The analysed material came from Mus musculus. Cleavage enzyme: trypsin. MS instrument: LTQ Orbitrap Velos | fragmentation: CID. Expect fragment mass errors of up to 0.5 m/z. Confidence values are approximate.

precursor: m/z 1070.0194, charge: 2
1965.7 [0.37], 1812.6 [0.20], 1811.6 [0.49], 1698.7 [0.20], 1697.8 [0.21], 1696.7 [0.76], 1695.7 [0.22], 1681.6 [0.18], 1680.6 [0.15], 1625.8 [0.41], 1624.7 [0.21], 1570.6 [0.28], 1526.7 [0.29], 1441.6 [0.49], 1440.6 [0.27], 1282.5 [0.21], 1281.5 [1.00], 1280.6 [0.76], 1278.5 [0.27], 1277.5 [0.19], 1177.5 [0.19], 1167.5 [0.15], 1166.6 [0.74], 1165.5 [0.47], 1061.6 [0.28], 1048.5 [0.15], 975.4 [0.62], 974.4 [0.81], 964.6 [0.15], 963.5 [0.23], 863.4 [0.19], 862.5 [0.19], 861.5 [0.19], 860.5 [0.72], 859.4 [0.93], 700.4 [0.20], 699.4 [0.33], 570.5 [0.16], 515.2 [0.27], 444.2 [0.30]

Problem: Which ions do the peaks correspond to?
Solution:
y4: 444.2
y5: 515.2
b3: 570.5
b4: 699.4
y8: 859.4
b5: 862.5
b6: 963.5
b6 M+1: 964.6
y9: 974.4
y9 M+1: 975.4
b8: 1165.5
y12: 1277.5
b9: 1280.6
y13: 1440.6
b12: 1624.7
y15-NH3: 1680.6
y15-NH3 M+1: 1681.6
b13: 1695.7

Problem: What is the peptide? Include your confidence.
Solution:
* (+229.16)-VLQEYTSDDMNVAPGDR 0.99

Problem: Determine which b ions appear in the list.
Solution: b3, b4, b5, b6, b8, b9, b12 and b13.

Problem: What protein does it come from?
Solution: Brefeldin A-inhibited guanine nucleotide-exchange protein 2 (Arfgef2, A2A5R2), residues 1314 to 1330.